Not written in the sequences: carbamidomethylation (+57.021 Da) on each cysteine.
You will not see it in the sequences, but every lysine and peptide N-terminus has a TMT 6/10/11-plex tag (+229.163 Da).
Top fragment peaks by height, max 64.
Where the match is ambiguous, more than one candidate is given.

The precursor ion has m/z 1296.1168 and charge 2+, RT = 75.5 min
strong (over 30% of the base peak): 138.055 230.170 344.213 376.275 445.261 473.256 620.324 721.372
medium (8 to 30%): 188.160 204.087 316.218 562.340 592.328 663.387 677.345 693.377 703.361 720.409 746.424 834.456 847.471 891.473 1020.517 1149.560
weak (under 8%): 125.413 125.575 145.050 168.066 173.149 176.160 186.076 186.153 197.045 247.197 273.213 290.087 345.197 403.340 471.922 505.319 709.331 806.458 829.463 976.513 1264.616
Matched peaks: 376.275 is y1 +K; 505.319 is y2 +E; 562.340 is y3 +G; 663.387 is y4 +T; 344.213 is b1 +N; 473.256 is b2 +E; 620.324 is b3 +F; 721.372 is b4 +T; 834.456 is b5 +L; 891.473 is b6 +G; 1020.517 is b7 +E; 1149.560 is b8 +E; 746.424 is y5-CH4SO; 847.471 is y6-CH4SO; 976.513 is y7-CH4SO; 703.361 is b4-H2O; 316.218 is a1; 445.261 is a2; 592.328 is a3; 693.377 is a4; 806.458 is a5; 230.170 is tag ion
Candidate sequences:
  NEFTLGEECELETM[Oxidation]TGEK	99%
Modified residues: oxidation on M14
Elemental formula: C103[13C]8H177N23[15N]2O41S2
Explained intensity: 76%
Cleavages seen: 12 of 17
Species: Mus musculus
Observed mass: 2590.219 Da
Residues whose order the peaks leave open: C9-M14

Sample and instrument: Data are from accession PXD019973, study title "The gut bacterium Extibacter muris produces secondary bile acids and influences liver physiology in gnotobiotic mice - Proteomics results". Taxonomy: Mus musculus. Experimental condition: material: liver. Enzymatic digestion was performed using trypsin. Analysis was carried out on Q Exactive HF.